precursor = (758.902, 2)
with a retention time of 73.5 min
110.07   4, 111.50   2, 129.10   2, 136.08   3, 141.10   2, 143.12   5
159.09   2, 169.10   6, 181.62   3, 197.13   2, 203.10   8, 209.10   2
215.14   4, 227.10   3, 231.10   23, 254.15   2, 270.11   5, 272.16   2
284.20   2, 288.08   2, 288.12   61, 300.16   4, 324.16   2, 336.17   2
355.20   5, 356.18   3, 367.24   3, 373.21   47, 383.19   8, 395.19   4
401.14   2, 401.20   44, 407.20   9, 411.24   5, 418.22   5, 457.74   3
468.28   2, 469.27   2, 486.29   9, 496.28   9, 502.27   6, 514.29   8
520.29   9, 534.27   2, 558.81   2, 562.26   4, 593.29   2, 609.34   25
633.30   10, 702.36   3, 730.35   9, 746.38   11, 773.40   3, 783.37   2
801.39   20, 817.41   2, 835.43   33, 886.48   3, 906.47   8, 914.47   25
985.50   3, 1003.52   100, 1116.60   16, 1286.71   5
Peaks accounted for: 411.24 (y4+) | 609.34 (y6+ +PT) | 835.43 (y8+ +PE) | 418.22 (y8++) | 906.47 (y9+ +A) | 1003.52 (y10+ +P) | 502.27 (y10++) | 1116.60 (y11+ +I) | 558.81 (y11++) | 1286.71 (y13+ +GI) | 231.10 (b2+ +TE) | 288.12 (b3+ +G) | 401.20 (b4+ +I) | 514.29 (b5+ +I) | 985.50 (y10-H2O+) | 270.11 (b3-H2O+) | 383.19 (b4-H2O+) | 496.28 (b5-H2O+) | 203.10 (a2+) | 373.21 (a4+) | 486.29 (a5+) | 141.10 (int. PA-CO) | 169.10 (int. PA) | 209.10 (int. HA) | 227.10 (int. PE) | 284.20 (int. GII) | 300.16 (int. EGI) | 324.16 (int. PEP) | 336.17 (int. PTH) | 395.19 (int. PAPE) | 407.20 (int. PTHA) | 520.29 (int. PTHAI) | 562.26 (int. PEPTH) | 593.29 (int. PAPEPT) | 633.30 (int. PEPTHA) | 110.07 (immonium H)
Top hit: TEGIIPAPEPTHAIA
Assignment confidence: almost certain
Lower-ranked matches: none in contention
Monoisotopic mass: 1515.7933 Da
Bond coverage: 8 of 14
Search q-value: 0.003
Neutral mass: 1515.789 Da
Cleavage: one end was not made by the enzyme

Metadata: Taxonomy: Arabidopsis thaliana. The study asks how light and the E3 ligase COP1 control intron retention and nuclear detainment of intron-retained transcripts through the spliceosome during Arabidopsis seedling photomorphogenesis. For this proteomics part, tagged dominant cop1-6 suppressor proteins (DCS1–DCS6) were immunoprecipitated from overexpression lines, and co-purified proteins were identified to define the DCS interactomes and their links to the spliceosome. The sample: genotype: DCS3 overexpression (HA tag); treatment: immunoprecipitation bait DCS3 (HA tag). Proteolysis: trypsin. For these measurements the instrument was Orbitrap Fusion and fragmentation was done by HCD.